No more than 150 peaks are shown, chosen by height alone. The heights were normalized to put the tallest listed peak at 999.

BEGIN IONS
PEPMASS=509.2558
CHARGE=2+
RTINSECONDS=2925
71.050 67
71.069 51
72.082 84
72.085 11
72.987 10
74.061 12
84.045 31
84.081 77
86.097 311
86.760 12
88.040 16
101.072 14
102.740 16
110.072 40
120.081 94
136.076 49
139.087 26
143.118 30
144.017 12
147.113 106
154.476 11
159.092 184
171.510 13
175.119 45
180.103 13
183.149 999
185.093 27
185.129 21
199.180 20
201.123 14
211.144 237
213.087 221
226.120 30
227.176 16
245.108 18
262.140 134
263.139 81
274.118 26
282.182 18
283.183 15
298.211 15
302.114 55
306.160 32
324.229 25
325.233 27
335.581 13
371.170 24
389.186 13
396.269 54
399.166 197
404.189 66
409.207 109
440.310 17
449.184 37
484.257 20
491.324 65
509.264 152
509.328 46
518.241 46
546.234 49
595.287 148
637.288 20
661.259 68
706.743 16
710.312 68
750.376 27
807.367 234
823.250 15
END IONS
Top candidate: PLPDWFDK
ID confidence: almost certain, 99%
Mods: none
Calculated mass: 1016.4967 Da
Bond coverage: 6 of 7
Observed mass: 1016.497 Da
Order taken from the database: P1-L2
Marked peaks: a2+ = 183.15, Imm-L/I = 86.10, b2+ = 211.14, y6+ = 807.37, PD internal = 213.09, PDW internal = 399.17, Imm-W = 159.09, y4+ = 595.29, y2+ = 262.14, y3+ = 409.21, y1+ = 147.11, Imm-F = 120.08, Imm-K-NH3 = 84.08, y5+ = 710.31, PDWFD internal = 661.26, y6++ = 404.19, DW internal = 302.11, PDWF internal = 546.23, DWF internal = 449.18, PD-CO internal = 185.09, DW-CO internal = 274.12, Imm-D = 88.04

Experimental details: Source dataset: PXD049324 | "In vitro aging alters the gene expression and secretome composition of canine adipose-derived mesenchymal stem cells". Sample source (organism): Canis lupus familiaris. Sample details: strain: adipose-derived mesenchymal stem cells; material: secretome (conditioned culture medium); health: healthy donor; medium: serum-free DMEM low glucose, 48 h; extract: TCA/deoxycholate protein precipitation, trypsin digest. Proteolysis: trypsin. Acquired on Q Exactive Plus.